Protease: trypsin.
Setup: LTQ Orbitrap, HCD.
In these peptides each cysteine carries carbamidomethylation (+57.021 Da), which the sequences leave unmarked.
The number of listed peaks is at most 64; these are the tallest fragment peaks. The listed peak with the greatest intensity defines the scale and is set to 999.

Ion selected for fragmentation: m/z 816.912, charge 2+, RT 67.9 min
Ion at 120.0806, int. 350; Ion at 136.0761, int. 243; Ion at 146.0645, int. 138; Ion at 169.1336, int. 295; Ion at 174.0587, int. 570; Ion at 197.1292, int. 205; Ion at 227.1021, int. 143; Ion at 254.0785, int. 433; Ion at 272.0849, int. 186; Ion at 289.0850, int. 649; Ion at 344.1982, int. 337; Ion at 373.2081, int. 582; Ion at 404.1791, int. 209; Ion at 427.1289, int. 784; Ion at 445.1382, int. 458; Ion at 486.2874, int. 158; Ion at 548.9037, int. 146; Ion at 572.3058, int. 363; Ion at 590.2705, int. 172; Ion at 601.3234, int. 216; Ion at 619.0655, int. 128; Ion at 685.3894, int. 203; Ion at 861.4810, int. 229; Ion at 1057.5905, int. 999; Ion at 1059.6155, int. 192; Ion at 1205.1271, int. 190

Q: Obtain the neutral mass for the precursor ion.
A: 1631.809 Da, which is the difference m/z − 1.00728 multiplied by 2.

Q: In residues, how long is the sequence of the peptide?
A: 14 residues long.

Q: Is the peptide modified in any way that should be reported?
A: Modified: yes (acetylation on the N-terminus).

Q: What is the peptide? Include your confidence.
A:
- [Acetyl]-MDSSLPVFIDLPEK	confident

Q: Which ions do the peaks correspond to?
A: 120.08 -> immonium F | 146.06 -> a1 | 169.13 -> int(PV-CO) | 174.06 -> b1 | 197.13 -> int(PV) | 227.10 -> int(PE) | 289.09 -> b2 | 344.20 -> int(PVF) | 373.21 -> y3 | 445.14 -> b4-H2O | 486.29 -> y4 | 572.31 -> int(PVFID) | 601.32 -> y5 | 685.39 -> int(PVFIDL) | 861.48 -> y7 | 1057.59 -> y9

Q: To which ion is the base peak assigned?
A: The signal at m/z 1057.5905 corresponds to y9, namely the last 9 residues (PVFIDLPEK), charge 1+.

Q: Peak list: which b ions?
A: b1 and b2.

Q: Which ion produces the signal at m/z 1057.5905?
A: m/z 1057.5905 = y9; the last 9 residues (PVFIDLPEK), charge 1+.

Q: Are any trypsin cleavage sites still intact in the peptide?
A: Zero missed sites.